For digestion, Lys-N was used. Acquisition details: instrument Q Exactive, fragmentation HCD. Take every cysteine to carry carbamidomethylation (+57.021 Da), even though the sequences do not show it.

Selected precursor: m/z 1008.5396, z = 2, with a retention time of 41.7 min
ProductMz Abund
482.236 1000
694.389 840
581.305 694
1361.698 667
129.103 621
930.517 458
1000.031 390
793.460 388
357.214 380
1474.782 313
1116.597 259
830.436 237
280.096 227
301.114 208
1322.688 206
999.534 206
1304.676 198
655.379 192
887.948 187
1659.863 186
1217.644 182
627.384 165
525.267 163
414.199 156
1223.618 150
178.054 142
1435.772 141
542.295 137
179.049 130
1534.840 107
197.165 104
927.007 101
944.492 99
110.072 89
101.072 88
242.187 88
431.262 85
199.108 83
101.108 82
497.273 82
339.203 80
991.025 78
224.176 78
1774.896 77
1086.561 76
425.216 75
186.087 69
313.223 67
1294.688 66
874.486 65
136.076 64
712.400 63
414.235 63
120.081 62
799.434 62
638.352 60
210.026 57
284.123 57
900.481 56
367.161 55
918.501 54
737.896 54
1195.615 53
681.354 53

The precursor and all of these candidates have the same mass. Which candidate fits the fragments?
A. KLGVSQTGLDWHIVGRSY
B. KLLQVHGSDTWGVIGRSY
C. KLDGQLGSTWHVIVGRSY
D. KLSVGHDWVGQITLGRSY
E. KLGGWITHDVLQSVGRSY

Option C. b and y ion matches: 13 for A, 10 for B, 32 for C, 8 for D and 14 for E.

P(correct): 0.99
Peak identities: 482.236 (y4), 694.389 (y6), 581.305 (y5), 1361.698 (y12), 930.517 (y8), 1000.031 (prec-NH3²⁺), 793.460 (y7), 357.214 (b3), 1474.782 (y13), 1116.597 (y9), 830.436 (y15²⁺), 301.114 (DGQ internal), 1322.688 (b12), 999.534 (prec-H2O²⁺), 1304.676 (y11), 655.379 (b6), 887.948 (y16²⁺), 1659.863 (y15), 1217.644 (y10), 627.384 (a6), 525.267 (b5-NH3), 414.199 (LDGQ internal), 1223.618 (b11), 1435.772 (b13), 542.295 (b5), 1534.840 (b14), 944.492 (y17²⁺), 110.072 (imm. H), 101.072 (imm. Q), 242.187 (b2), 101.108 (a1), 339.203 (b3-H2O), 224.176 (b2-H2O), 1774.896 (y16), 1086.561 (b10), 425.216 (y3), 186.087 (GQ internal), 1294.688 (a12), 874.486 (b16²⁺), 136.076 (imm. Y), 712.400 (b7), 414.235 (b4), 799.434 (b8), 638.352 (b6-NH3), 900.481 (b9), 737.896 (y13²⁺), 681.354 (y12²⁺)